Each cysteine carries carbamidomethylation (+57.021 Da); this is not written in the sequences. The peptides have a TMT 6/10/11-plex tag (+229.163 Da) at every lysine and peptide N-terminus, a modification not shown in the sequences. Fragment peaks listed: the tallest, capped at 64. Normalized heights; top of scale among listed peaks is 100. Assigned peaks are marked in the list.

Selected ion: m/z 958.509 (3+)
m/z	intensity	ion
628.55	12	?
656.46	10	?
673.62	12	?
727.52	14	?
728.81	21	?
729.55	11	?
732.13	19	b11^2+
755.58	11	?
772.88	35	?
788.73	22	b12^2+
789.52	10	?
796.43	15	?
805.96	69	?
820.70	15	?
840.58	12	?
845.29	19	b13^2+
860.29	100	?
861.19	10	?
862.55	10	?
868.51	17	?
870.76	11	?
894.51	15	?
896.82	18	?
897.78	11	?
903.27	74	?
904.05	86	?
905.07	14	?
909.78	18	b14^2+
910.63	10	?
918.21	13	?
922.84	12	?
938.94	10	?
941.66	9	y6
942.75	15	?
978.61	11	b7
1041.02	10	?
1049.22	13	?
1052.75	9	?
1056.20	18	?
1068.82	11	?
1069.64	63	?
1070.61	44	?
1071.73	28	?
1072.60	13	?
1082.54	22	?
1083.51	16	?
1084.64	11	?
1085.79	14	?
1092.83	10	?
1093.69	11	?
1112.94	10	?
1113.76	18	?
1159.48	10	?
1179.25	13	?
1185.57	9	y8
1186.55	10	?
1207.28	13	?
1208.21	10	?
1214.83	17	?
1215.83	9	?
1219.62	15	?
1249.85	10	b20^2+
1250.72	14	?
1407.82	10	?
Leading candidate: ASWIGYAIAYHLLEDYEMAAK - doubtful, 20%; else PLCAAAGAGAFSPASTTTTRRHLSSR - doubtful, 10%
The fragments do not clearly separate these candidates.
Precursor neutral mass: 2872.505 Da

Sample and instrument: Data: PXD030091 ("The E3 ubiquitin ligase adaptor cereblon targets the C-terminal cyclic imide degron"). The study covers Homo sapiens and Bos taurus. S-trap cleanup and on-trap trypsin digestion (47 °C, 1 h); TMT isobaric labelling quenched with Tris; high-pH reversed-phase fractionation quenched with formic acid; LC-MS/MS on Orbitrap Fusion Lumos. Recorded for this sample: material: eye lens; extract: tryptic peptides, high-pH reversed-phase fraction; fraction: 4. The enzyme used for digestion was trypsin. Spectra were recorded on Orbitrap Fusion Lumos using CID fragmentation. Fragments were measured at unit resolution, so match them within 0.5 m/z.